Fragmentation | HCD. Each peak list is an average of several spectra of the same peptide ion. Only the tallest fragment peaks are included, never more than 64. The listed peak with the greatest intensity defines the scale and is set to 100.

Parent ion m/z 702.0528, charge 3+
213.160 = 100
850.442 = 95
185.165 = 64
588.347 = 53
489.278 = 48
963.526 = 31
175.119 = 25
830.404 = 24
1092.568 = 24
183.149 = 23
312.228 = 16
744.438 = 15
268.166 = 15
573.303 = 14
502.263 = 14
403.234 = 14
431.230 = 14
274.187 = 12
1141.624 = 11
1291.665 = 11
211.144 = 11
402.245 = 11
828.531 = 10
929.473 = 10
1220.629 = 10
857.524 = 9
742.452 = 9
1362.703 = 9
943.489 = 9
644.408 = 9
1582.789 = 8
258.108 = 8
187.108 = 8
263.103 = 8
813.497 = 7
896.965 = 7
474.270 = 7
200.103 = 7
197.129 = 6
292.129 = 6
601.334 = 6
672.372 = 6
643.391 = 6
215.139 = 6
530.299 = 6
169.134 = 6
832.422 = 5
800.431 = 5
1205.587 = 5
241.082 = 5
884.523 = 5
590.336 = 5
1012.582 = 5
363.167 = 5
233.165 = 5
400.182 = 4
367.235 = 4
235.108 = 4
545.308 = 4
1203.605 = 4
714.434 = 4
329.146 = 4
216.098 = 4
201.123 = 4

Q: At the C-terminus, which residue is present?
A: It is arginine (R).

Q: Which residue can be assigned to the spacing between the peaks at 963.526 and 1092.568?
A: The gap amounts to 129.042; the matching residue is glutamate (E) at residue mass 129.043.

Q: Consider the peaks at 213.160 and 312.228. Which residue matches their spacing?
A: The difference is 99.068, which corresponds to valine (V), residue mass 99.068.

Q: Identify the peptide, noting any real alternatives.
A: VIVPIGYAAQELFDVSQVR (99%)

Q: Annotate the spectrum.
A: 169.134: int VP-CO; 175.119: y1; 183.149: int PI-CO; 185.165: a2; 187.108: int VS; 197.129: int VP; 200.103: int AQ; 211.144: int PI; 213.160: b2; 216.098: int SQ; 235.108: int YA; 258.108: int QE; 263.103: int FD; 268.166: int PIG; 274.187: y2; 292.129: int GYA; 312.228: b3; 329.146: int AQE; 363.167: int GYAA; 367.235: int VPIG; 400.182: int AAQE; 402.245: y3; 431.230: int PIGY; 489.278: y4; 502.263: int PIGYA; 573.303: int PIGYAA; 588.347: y5; 742.452: b7; 850.442: y7; 884.523: b9; 896.965: y16++; 963.526: y8; 1012.582: b10; 1092.568: y9; 1141.624: b11; 1203.605: y10-NH3; 1220.629: y10; 1291.665: y11; 1362.703: y12; 1582.789: y14

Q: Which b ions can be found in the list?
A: b2, b3, b7, b9, b10 and b11.

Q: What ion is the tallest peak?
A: Ion: b2. m/z: 213.160. Corresponds to the first 2 residues (VI), charge 1+.